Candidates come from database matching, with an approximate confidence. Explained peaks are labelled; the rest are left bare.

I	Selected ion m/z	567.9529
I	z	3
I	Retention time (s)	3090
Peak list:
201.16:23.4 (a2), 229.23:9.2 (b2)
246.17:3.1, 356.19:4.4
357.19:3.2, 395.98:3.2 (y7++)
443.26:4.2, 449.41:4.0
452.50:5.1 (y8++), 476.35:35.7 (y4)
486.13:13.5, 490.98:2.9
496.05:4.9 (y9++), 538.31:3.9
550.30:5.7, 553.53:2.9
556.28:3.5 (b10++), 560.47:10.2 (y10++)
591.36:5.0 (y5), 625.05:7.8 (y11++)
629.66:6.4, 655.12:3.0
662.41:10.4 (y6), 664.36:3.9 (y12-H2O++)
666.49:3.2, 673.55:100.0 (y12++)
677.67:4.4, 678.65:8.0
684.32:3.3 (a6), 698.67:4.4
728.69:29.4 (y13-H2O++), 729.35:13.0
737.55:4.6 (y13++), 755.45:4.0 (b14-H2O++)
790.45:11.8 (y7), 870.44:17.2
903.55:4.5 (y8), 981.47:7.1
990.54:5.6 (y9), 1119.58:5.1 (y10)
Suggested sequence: DLQPEESIKADPFGR
Probability correct: 99%
Modifications: none; Calculated mass: 1700.8370 Da; Precursor error: -0.1 ppm; Matched intensity: 72%; Cleavages seen: 10 of 14; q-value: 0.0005; Organism: Pogona vitticeps

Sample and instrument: In terms of species, the sample is from Pogona vitticeps. The proteins had been digested by trypsin. Mass spectrometer: Orbitrap Fusion Lumos. Low-resolution MS/MS; allow 0.5 m/z on fragment masses.